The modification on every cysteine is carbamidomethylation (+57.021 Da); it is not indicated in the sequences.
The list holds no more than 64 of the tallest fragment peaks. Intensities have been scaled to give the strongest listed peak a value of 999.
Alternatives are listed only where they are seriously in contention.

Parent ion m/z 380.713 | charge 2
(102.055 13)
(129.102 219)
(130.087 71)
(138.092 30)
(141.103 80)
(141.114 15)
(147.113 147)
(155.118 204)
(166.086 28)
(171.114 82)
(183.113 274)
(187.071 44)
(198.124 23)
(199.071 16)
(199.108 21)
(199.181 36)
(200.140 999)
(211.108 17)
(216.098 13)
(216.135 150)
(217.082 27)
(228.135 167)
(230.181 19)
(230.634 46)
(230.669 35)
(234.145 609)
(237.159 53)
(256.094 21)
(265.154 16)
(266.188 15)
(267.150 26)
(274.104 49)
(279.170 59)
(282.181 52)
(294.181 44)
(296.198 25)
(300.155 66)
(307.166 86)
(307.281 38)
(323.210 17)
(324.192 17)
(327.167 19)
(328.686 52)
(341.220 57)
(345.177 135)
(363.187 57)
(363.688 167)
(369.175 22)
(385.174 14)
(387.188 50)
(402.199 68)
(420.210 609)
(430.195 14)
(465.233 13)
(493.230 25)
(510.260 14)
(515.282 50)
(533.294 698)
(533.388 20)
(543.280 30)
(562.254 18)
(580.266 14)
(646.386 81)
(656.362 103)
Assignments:
102.06: imm. E
129.10: y1-H2O
130.09: y1-NH3
147.11: y1
171.11: int LG
187.07: int GE
199.07: int ES-H2O
200.14: a2
211.11: b2-NH3
216.14: y2-H2O
217.08: int ES
228.14: b2
234.15: y2
256.09: int GES-H2O
267.15: y5 2+
274.10: int GES
300.16: int LGE
323.21: b3-H2O
324.19: b3-NH3
341.22: b3
345.18: y3-H2O
363.19: y3
387.19: int LGES
402.20: y4-H2O
420.21: y4
510.26: b5-NH3
515.28: y5-H2O
533.29: y5
Top hit: NLLGESK - very strong, 99%
Modified residues: none
Formula: C32H57N9O12
Monoisotopic mass: 759.4127 Da
Bonds covered: 5 of 6

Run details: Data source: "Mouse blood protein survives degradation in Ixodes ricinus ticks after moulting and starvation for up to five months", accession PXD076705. The sample is from Ixodes ricinus. The study asks whether mouse blood proteins taken up by Ixodes ricinus larvae persist through moulting into nymphs and during later starvation, which is relevant to alpha-Gal sensitisation by ticks. Larvae were fed on mice and moulted into nymphs, and pooled nymphs were analysed at 0, 10 and 20 weeks of starvation. Unfed larvae served as the negative control. Sample details: material: whole tick protein extract (pooled ticks). Peptides were produced with trypsin as the protease. The instrument was Q Exactive HF, and the fragmentation method was HCD.